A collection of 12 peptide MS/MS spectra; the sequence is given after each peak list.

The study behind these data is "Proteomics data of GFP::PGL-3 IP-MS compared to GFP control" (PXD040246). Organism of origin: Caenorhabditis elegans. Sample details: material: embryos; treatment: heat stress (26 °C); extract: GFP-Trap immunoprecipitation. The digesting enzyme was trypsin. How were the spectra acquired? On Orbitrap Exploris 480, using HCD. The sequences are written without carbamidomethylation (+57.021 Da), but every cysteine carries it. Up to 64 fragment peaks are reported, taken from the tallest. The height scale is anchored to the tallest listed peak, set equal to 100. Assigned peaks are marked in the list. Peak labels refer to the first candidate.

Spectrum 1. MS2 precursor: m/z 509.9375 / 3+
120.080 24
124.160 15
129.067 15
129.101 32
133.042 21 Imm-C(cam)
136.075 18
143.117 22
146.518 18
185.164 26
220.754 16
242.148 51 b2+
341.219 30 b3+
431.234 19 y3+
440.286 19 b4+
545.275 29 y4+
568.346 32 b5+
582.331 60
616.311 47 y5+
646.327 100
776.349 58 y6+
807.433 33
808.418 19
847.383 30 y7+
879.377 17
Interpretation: QLVVQLACANQQR (0.90)

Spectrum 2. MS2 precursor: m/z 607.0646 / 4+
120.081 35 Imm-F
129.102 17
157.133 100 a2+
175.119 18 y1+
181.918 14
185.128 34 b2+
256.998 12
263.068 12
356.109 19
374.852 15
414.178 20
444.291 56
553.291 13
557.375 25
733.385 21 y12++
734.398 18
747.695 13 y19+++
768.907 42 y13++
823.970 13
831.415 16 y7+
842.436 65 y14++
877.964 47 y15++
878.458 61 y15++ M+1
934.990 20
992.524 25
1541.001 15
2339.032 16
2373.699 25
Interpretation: ALEEDLAFALQQHKGELEEVR (0.90)

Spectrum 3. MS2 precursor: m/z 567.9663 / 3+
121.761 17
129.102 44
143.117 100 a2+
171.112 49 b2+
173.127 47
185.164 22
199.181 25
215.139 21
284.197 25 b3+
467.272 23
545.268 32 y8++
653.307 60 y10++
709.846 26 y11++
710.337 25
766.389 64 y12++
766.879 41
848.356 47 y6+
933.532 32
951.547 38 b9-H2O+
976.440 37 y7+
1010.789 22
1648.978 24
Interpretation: AVLLSELKDEDWQR (0.90)

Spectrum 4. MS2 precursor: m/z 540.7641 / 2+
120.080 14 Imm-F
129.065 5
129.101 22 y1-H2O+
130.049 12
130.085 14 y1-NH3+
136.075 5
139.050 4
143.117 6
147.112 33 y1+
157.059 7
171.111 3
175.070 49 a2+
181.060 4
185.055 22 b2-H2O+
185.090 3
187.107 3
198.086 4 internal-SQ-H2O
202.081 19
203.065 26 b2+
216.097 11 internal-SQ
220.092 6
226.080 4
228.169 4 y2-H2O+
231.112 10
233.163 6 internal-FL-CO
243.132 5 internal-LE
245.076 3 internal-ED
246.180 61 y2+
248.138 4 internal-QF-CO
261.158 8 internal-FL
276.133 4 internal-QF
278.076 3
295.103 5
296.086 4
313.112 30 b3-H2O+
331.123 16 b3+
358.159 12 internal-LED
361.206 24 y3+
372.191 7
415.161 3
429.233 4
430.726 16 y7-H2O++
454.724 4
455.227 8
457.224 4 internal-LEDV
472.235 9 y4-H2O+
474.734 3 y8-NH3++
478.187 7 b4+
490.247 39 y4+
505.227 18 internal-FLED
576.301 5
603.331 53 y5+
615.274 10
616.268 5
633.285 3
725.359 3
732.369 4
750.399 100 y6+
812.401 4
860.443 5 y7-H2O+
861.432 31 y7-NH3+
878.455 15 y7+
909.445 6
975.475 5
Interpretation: DSQFLEDVK (0.99)

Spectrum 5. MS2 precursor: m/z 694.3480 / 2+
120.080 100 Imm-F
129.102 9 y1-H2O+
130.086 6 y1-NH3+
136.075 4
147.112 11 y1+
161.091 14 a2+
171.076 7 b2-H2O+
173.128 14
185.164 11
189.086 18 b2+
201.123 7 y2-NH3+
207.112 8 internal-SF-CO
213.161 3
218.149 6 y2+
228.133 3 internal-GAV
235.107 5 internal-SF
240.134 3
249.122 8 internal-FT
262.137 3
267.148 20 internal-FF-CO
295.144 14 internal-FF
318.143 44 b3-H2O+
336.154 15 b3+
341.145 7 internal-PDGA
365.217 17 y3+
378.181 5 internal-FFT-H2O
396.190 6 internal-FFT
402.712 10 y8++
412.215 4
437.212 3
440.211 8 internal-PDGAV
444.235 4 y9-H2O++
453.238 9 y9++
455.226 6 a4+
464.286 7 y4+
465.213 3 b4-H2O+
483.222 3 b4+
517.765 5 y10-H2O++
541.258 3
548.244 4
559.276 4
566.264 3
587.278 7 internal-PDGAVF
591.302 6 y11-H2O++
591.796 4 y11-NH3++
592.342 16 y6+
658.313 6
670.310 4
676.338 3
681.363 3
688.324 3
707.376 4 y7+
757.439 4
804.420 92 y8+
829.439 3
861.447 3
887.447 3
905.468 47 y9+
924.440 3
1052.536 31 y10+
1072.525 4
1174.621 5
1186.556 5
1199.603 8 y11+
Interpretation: TSFFTPDGAVFAK (0.99)

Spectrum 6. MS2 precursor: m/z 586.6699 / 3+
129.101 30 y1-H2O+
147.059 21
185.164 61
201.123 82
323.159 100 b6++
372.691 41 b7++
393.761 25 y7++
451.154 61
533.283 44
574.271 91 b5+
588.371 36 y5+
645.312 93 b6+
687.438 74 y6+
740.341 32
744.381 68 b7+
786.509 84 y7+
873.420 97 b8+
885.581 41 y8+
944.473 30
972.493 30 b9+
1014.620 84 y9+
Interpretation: RGVM(ox)NAVEVVVAELKK (0.90)

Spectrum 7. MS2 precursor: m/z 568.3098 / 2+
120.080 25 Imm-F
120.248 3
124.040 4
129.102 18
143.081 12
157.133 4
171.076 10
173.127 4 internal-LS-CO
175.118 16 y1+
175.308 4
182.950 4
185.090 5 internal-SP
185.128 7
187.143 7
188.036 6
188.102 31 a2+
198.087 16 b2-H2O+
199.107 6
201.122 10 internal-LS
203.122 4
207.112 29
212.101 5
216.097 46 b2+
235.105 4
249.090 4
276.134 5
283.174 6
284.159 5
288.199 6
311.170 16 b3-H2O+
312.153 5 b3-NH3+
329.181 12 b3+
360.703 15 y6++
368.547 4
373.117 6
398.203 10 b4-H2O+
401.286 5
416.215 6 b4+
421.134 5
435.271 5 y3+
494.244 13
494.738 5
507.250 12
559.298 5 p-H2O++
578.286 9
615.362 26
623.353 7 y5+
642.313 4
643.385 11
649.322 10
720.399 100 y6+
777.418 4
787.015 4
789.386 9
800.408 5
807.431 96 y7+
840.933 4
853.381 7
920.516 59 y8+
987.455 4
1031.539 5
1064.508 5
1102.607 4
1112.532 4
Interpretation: NTLSPSTIFR (0.99)

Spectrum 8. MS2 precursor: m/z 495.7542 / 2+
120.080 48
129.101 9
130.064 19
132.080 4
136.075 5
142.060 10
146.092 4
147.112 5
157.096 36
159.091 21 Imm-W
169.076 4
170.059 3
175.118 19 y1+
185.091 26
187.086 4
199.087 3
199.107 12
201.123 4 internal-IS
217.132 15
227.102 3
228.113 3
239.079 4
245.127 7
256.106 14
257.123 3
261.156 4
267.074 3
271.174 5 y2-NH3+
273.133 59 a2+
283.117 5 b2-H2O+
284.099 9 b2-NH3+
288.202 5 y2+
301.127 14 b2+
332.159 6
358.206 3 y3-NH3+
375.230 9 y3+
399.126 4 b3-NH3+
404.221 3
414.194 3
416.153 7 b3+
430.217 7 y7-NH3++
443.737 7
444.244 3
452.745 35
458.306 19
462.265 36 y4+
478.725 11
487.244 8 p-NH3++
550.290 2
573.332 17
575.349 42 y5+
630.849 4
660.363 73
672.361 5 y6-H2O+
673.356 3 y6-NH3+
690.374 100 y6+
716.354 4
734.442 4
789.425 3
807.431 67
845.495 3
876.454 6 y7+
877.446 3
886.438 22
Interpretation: NWDISSIR (0.99)

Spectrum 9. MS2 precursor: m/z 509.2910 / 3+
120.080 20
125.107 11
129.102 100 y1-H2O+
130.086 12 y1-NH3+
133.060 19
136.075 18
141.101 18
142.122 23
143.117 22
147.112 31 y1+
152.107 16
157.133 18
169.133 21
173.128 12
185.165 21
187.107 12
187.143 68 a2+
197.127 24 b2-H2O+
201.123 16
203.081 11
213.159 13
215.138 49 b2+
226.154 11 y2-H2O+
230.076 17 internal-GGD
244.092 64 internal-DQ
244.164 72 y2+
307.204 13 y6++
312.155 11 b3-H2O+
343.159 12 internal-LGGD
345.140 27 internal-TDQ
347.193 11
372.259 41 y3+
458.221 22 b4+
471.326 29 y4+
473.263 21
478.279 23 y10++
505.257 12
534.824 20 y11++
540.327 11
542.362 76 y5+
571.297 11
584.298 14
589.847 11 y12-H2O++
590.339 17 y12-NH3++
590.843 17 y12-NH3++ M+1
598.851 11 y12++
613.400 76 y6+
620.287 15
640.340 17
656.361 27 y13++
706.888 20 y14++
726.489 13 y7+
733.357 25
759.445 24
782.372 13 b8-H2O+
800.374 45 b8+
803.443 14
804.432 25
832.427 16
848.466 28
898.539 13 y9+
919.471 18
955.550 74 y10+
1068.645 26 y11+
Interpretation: LTDQLGGDLAAVKPK (0.99)

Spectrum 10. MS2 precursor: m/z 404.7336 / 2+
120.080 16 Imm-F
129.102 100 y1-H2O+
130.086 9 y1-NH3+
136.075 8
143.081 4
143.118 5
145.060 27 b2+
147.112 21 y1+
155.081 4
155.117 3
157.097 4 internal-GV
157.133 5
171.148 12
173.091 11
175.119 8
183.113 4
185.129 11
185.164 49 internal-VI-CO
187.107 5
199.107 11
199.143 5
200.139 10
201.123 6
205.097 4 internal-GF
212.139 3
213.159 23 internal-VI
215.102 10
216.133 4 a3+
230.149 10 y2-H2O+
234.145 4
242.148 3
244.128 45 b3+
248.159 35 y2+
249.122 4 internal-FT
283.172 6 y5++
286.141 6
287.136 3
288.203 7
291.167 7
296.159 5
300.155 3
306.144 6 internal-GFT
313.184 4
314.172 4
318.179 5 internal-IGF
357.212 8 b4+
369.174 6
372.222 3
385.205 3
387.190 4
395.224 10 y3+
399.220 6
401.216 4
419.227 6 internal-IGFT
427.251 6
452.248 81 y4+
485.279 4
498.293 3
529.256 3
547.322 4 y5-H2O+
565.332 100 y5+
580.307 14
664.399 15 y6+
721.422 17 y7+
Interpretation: SGVIGFTK (0.99)

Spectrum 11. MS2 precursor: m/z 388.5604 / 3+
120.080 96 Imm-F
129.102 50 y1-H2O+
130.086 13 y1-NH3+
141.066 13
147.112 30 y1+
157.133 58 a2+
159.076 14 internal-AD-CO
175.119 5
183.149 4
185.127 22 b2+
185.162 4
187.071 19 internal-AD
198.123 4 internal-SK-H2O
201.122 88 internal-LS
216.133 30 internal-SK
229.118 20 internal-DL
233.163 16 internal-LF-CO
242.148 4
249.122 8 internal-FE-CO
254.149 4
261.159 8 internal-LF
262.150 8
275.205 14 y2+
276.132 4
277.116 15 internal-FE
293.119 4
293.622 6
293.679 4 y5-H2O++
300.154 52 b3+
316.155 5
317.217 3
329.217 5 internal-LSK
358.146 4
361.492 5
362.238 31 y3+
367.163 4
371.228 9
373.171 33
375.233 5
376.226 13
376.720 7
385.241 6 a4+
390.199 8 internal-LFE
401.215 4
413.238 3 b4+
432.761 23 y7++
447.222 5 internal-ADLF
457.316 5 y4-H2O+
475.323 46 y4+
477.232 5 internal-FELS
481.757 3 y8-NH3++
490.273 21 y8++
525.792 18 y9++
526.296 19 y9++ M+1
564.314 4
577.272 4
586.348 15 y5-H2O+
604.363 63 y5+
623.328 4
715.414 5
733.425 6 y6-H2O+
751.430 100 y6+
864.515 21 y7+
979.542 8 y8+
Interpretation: LADLFELSKK (0.99)

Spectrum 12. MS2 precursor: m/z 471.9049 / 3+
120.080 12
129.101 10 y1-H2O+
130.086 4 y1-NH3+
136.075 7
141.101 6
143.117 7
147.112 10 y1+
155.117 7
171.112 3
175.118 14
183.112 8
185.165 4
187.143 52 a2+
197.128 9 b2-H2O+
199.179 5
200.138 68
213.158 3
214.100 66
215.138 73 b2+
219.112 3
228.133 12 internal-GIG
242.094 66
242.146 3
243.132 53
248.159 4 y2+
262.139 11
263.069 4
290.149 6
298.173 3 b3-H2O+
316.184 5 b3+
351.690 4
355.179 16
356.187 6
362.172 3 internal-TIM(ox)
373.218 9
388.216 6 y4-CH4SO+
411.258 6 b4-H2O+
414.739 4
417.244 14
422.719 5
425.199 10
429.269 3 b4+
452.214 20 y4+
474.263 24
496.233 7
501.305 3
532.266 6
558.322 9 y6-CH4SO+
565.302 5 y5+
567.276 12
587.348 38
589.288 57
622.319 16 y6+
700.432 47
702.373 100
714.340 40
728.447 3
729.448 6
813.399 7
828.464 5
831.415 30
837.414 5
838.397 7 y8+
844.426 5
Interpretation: TLTIM(ox)DTGIGM(ox)TK (0.99)